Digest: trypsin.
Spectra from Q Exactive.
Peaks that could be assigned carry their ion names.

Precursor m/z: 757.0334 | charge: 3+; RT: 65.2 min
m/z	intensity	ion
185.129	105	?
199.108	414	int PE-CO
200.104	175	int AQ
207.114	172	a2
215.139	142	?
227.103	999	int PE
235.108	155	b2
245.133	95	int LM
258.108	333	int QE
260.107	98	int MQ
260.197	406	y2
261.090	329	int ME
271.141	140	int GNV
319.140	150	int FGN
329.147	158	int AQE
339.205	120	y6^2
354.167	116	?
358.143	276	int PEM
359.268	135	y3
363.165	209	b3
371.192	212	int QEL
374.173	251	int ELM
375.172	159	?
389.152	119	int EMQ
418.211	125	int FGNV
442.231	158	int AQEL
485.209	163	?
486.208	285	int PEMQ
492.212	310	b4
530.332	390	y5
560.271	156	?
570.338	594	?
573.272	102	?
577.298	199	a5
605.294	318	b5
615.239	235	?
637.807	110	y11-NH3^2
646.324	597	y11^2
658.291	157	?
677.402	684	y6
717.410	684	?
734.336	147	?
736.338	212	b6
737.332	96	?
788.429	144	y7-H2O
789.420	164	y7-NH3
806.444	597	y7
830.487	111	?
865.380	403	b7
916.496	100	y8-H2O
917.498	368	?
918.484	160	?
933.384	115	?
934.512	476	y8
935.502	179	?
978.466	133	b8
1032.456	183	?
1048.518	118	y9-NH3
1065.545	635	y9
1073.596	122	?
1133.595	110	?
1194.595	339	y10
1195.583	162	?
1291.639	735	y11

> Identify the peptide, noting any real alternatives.
YAQELMEIPEMQEFGNVLK - very strong, 99%

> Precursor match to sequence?
m/z calculated: 757.0342. Resulting error: -1.0 ppm.

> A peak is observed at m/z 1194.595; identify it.
Ion: y10. m/z: 1194.595. Corresponds to the last 10 residues (EMQEFGNVLK), charge 1+.

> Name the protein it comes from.
Coatomer subunit gamma (FUG_LOCUS251764, A0A2H3GTB5, Gibberella zeae), residues 652 to 670.